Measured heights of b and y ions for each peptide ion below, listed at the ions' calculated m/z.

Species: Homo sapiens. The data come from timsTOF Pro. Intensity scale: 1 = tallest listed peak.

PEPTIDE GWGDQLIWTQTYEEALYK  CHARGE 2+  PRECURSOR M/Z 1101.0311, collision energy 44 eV
301.1295, 0.44 [b3]
310.1761, 0.57 [y2]
423.2602, 0.61 [y3]
494.2973, 0.35 [y4]
544.2150, 0.35 [b5]
623.3399, 0.36 [y5]
657.2991, 0.60 [b6]
752.3825, 0.85 [y6]
770.3832, 0.80 [b7]
915.4458, 0.35 [y7]
956.4625, 1.00 [b8]
1016.4935, 0.42 [y8]
1057.5101, 0.70 [b9]
1144.5521, 0.37 [y9]
1245.5997, 0.25 [y10]
1431.6791, 0.57 [y11]
1449.6797, 0.96 [b12]

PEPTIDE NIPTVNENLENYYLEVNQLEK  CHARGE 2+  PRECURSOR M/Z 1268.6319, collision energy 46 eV
325.1870, 0.33 [b3]
389.2395, 0.52 [y3]
517.2980, 0.39 [y4]
525.3031, 0.65 [b5]
631.3409, 0.53 [y5]
639.3461, 0.31 [b6]
730.4094, 0.53 [y6]
768.3887, 0.43 [b7]
859.4520, 0.39 [y7]
882.4316, 0.44 [b8]
972.5360, 0.13 [y8]
995.5156, 0.36 [b9]
1124.5582, 0.70 [b10]
1135.5994, 1.00 [y9]
1401.6644, 0.77 [b12]
1412.7056, 0.15 [y11]
1541.7482, 0.53 [y12]

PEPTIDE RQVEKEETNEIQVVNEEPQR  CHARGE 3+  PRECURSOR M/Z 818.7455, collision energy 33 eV
400.2303, 0.42 [y3]
513.2780, 0.41 [b4]
529.2729, 0.66 [y4]
549.7805, 0.49 [y9²⁺]
622.2993, 0.58 [b10²⁺]
658.3155, 0.95 [y5]
678.8413, 0.40 [b11²⁺]
742.8706, 0.49 [b12²⁺]
772.3584, 1.00 [y6]
792.4048, 0.47 [b13²⁺]
841.9390, 0.63 [b14²⁺]
871.4268, 0.48 [y7]
899.4581, 0.38 [b7]
963.4818, 0.35 [b16²⁺]
970.4952, 0.39 [y8]
1098.5538, 0.28 [y9]
1211.6378, 0.43 [y10]
1484.7340, 0.05 [b12]

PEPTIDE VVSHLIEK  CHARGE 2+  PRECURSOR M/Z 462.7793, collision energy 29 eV
276.1554, 0.24 [y2]
389.2395, 0.43 [y3]
423.2350, 0.31 [b4]
502.3235, 0.23 [y4]
536.3191, 0.41 [b5]
639.3824, 0.26 [y5]
649.4032, 0.11 [b6]
726.4145, 1.00 [y6]
778.4457, 0.20 [b7]
825.4828, 0.30 [y7]

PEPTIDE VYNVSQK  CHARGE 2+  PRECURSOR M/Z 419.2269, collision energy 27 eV
263.1390, 1.00 [b2]
362.2034, 0.61 [y3]
377.1819, 0.62 [b3]
461.2718, 0.81 [y4]
575.3148, 0.68 [y5]
691.3409, 0.67 [b6]
738.3781, 0.76 [y6]

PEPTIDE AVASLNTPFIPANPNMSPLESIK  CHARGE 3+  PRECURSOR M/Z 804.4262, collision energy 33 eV
556.3090, 0.21 [b6]
558.2919, 1.00 [y10²⁺]
615.3134, 0.21 [y11²⁺]
657.3566, 0.13 [b7]
686.4083, 0.10 [y6]
699.3583, 0.06 [y13²⁺]
754.4094, 0.08 [b8]
773.4404, 0.12 [y7]
877.9609, 0.15 [y16²⁺]
901.4778, 0.28 [b9]
904.4808, 0.16 [y8]
928.4847, 0.16 [y17²⁺]
1014.5618, 0.19 [b10]
1111.6146, 0.20 [b11]
1115.5765, 0.14 [y10]
1182.6517, 0.11 [b12]
1229.6195, 0.31 [y11]
1296.6947, 0.03 [b13]
1300.6566, 0.11 [y12]
1657.8618, 0.16 [y15]

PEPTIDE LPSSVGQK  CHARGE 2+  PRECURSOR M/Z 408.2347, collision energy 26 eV
275.1714, 1.00 [y2]
332.1928, 0.44 [y3]
431.2613, 0.43 [y4]
518.2933, 0.72 [y5]
605.3253, 0.47 [y6]
702.3781, 0.72 [y7]

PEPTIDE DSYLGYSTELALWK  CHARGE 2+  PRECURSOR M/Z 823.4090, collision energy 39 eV
366.1296, 0.55 [b3]
446.2762, 0.82 [y3]
517.3133, 1.00 [y4]
536.2351, 0.52 [b5]
699.2985, 0.54 [b6]
759.4399, 0.54 [y6]
860.4876, 0.34 [y7]
947.5197, 0.38 [y8]
1110.5830, 0.35 [y9]
1167.6045, 0.85 [y10]
1200.5419, 0.26 [b11]
1280.6885, 0.28 [y11]